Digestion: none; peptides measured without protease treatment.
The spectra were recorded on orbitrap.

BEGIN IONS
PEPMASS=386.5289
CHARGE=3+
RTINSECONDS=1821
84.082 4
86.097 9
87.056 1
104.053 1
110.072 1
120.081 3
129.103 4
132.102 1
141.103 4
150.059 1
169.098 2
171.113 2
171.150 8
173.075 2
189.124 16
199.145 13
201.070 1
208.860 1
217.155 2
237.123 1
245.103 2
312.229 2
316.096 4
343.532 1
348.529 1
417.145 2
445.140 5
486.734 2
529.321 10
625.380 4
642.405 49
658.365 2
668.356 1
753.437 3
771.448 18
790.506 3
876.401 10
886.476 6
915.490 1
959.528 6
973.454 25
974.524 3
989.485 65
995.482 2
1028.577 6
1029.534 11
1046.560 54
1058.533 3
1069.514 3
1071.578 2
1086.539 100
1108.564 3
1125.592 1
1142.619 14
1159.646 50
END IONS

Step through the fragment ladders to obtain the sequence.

Precursor: m/z 386.5289; charge: 3+; neutral mass: 1156.565 Da.

y series from the C-terminal end, starting value H2O + H+ (19.018):
y1 132.102: +113.084 = L/I
y? 642.405: +510.303 = unidentified residues
y? 771.448: +129.043 = E
y? 886.476: +115.028 = D
y? 989.485: +103.009 = C
y? 1086.539: +97.054 = P
Gap from the last y ion to MH+: 71.03 = A

These steps get as far as APCDE{510.303}L, leaving the gaps open. Read L as L or I.

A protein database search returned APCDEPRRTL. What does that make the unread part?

510.303: PRRT, 510.303 by calculation
The whole peptide comes to 1156.566 Da, against 1156.565 measured.

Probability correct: 99%
Fragment annotation: 132.102 = y1, 642.405 = y5, 771.448 = y6, 886.476 = y7, 989.485 = y8, 1086.539 = y9, 169.098 = b2, 625.380 = y5-NH3, 753.437 = y6-H2O, 486.734 = y8-NH3++, 1069.514 = y9-NH3, 141.103 = a2, 173.075 = PC-CO internal, 201.070 = PC internal, 316.096 = PCD internal, 445.140 = PCDE internal, 86.097 = Imm-L/I